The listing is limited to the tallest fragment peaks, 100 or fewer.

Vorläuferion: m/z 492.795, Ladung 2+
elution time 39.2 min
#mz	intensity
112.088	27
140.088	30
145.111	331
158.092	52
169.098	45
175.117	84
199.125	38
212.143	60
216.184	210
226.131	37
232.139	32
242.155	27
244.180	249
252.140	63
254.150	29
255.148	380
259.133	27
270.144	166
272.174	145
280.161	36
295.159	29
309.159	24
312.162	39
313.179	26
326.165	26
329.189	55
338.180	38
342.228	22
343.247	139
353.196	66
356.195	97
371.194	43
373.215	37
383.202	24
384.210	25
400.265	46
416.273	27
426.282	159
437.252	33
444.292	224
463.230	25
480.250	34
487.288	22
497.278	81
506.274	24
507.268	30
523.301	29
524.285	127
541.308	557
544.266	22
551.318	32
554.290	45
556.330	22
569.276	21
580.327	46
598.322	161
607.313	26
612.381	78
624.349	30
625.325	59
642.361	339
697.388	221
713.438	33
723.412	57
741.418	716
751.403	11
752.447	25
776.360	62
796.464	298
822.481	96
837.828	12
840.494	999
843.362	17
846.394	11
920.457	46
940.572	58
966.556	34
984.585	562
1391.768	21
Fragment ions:
| m/z | ion |
|---|---|
| 175.12 | y1 +R |
| 272.17 | y2 +P |
| 373.22 | y3 +T |
| 541.31 | y5 +PA |
| 642.36 | y6 +T |
| 741.42 | y7 +V |
| 244.18 | b1 +(+144.10)-V |
| 343.25 | b2 +V |
| 444.29 | b3 +T |
| 612.38 | b5 +PA |
| 713.44 | b6 +T |
| 158.09 | y1-NH3 |
| 255.15 | y2-NH3 |
| 356.20 | y3-NH3 |
| 523.30 | y5-H2O |
| 524.29 | y5-NH3 |
| 624.35 | y6-H2O |
| 625.33 | y6-NH3 |
| 723.41 | y7-H2O |
| 426.28 | b3-H2O |
| 216.18 | a1 |
| 169.10 | int PA |
| 270.14 | int TPA |
| 371.19 | int TPAT |
| 112.09 | immonium R-NH3 |
Assignment: (+144.10)-VVTPATPR
Confidence in the match: 0.99
Theoretical neutral mass: 983.5886 Da | Backbone bonds with an ion: 6 of 7 | Neutral mass: 983.575 Da

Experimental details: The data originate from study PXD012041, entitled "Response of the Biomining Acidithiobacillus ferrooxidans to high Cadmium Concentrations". Material from Acidithiobacillus ferrooxidans ATCC 53993 was analysed. The proteins had been digested by trypsin. These spectra were measured on TripleTOF 5600.